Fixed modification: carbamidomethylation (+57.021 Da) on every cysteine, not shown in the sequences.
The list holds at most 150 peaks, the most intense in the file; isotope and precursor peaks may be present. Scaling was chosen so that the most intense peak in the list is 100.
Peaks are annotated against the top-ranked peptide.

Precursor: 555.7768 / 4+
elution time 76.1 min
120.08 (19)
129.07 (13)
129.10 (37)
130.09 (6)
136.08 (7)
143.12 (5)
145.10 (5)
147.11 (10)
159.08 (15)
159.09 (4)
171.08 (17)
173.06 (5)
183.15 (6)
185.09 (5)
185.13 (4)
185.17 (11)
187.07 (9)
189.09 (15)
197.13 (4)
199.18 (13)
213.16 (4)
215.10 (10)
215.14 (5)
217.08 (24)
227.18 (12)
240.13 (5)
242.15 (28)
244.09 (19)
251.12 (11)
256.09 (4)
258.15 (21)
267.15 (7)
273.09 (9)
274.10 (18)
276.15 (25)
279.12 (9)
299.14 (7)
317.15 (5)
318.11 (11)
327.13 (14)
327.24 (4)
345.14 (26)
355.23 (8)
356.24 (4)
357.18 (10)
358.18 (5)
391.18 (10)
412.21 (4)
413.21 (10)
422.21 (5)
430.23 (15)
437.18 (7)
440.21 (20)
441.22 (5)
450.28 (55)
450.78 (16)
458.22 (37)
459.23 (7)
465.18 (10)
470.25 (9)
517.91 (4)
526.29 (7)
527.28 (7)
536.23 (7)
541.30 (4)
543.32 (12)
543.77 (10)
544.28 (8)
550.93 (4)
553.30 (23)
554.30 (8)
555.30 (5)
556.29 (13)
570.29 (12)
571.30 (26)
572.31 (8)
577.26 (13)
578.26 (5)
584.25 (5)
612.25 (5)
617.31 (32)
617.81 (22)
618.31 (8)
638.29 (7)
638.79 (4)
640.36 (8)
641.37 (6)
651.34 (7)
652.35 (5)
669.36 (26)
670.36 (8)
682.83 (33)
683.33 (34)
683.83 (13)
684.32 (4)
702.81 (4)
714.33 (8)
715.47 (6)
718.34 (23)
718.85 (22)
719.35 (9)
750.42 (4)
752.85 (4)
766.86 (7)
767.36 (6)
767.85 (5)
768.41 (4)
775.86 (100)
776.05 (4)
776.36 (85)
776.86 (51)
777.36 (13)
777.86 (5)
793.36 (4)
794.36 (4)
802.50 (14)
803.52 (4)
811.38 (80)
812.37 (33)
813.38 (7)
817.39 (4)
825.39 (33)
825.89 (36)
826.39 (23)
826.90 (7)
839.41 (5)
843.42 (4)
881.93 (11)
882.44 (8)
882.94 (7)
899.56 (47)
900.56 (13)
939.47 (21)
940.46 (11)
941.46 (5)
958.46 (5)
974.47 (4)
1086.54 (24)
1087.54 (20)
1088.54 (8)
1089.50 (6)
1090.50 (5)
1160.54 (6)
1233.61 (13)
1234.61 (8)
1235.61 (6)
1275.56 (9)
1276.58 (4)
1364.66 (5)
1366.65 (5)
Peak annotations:
  120.08 imm. F
  129.07 internal GA
  129.10 y1-H2O
  130.09 y1-NH3
  147.11 y1
  159.08 internal N[+0.9840]A-CO
  159.09 imm. W
  173.06 internal DG
  185.13 internal AL
  185.17 internal LV-CO
  187.07 internal N[+0.9840]A
  189.09 a2
  199.18 internal LL-CO
  213.16 internal LV
  215.10 internal VN[+0.9840]
  217.08 b2
  227.18 internal LL
  242.15 internal GAL
  244.09 internal DGA
  251.12 internal MF-CO
  256.09 b3-H2O
  258.15 y2-H2O
  274.10 b3
  276.15 y2
  279.12 internal MF
  318.11 internal N[+0.9840]AM
  327.13 b4-H2O
  345.14 b4
  355.23 internal GALL
  357.18 internal DGAL
  358.18 internal DGAL iso1
  391.18 y3
  430.23 a5
  440.21 b5-H2O
  441.22 b5-H2O iso1
  458.22 b5
  459.23 b5 iso1
  465.18 internal N[+0.9840]AMF
  536.23 internal PHWD
  543.32 a6
  543.77 y8 2+
  544.28 y8 2+ iso1
  553.30 b6-H2O
  554.30 b6-H2O iso1
  571.30 b6
  572.31 b6 iso1
  577.26 y4
  578.26 y4 iso1
  617.31 y9 2+
  617.81 y9 2+ iso1
  618.31 y9 2+ iso2
  682.83 y10 2+
  683.33 y10 2+ iso1
  683.83 y10 2+ iso2
  714.33 y5
  718.34 y11 2+
  718.85 y11 2+ iso1
  719.35 y11 2+ iso2
  775.86 y12 2+
  776.36 y12 2+ iso1
  776.86 y12 2+ iso2
  777.36 y12 2+ iso3
  793.36 y6-H2O
  794.36 y6-H2O iso1
  811.38 y6
  812.37 y6 iso1
  813.38 y6 iso2
  825.39 y13 2+
  825.89 y13 2+ iso1
  826.39 y13 2+ iso2
  826.90 y13 2+ iso3
  839.41 b9-NH3
  881.93 y14 2+
  882.44 y14 2+ iso1
  882.94 y14 2+ iso2
  939.47 y7
  1086.54 y8
  1087.54 y8 iso1
  1088.54 y8 iso2
  1233.61 y9
  1234.61 y9 iso1
  1235.61 y9 iso2
  1364.66 y10
Likeliest peptide: TDGALLVN[+0.9840]AMFFKPHWDEK
Assignment confidence: 0.99
Modifications: deamidation on N8; Chemical formula: C103H150N24O29S; Calculated mass: 2219.0721 Da; Error: +2.7 ppm; Matched intensity: 73%; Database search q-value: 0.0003; Source protein: Serpin H1 (Serpinh1, P19324); Residues: 194-212; Protein's organism: Mus musculus; Precursor neutral mass: 2219.078 Da

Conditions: The biological material was derived from Mus musculus. The sample: material: primary myoblasts; genotype: floxed control (Tnf flox); time: 2 days differentiation; extract: nuclear protein fraction. The enzyme used for digestion was trypsin. Mass spectrometer: Orbitrap Exploris 480. Fragmentation method: HCD.